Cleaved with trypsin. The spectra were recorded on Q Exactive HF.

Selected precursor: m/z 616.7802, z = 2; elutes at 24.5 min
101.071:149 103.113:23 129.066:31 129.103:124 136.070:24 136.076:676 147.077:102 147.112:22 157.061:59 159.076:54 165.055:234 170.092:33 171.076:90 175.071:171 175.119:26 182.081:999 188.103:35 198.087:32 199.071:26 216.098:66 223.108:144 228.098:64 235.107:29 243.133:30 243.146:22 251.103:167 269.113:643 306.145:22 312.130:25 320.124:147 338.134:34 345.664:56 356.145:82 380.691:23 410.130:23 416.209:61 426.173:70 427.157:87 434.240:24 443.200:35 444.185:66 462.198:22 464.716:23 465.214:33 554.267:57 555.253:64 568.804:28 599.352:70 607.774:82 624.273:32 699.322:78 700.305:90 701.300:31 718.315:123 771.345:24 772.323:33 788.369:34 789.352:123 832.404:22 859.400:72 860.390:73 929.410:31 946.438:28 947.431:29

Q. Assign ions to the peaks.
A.
  182.081 y1+
  136.076 imm(Y)
  269.113 y2+
  175.071 internal-SS
  251.103 y2-H2O+
  101.071 a1+
  718.315 b6-NH3+
  789.352 b7-NH3+
  147.077 internal-SS-CO
  427.157 b4-NH3+
  356.145 y3+
  607.774 precursor-H2O++
  860.390 b8-NH3+
  859.400 b8-H2O+
  426.173 b4-H2O+
  216.098 b2+
  444.185 b4+
  555.253 b5-NH3+
  157.061 internal-SS-H2O
  554.267 b5-H2O+
  159.076 internal-AS
  188.103 a2+
  338.134 y3-H2O+
  788.369 b7-H2O+
  198.087 b2-H2O+
  235.107 internal-YA
  946.438 b9-H2O+
  199.071 b2-NH3+
  312.130 b3-H2O+
  434.240 internal-KYAA
  243.146 internal-NK
  306.145 internal-YAA

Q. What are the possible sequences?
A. QSNNKYAASSY, almost certain, 99%

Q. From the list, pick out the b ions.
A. b2 and b4.

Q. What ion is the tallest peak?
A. Identity of m/z 182.081: y1+ - the last residue (Y), charge 1+.

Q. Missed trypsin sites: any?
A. Cleavage did not occur after K5; the total is 1.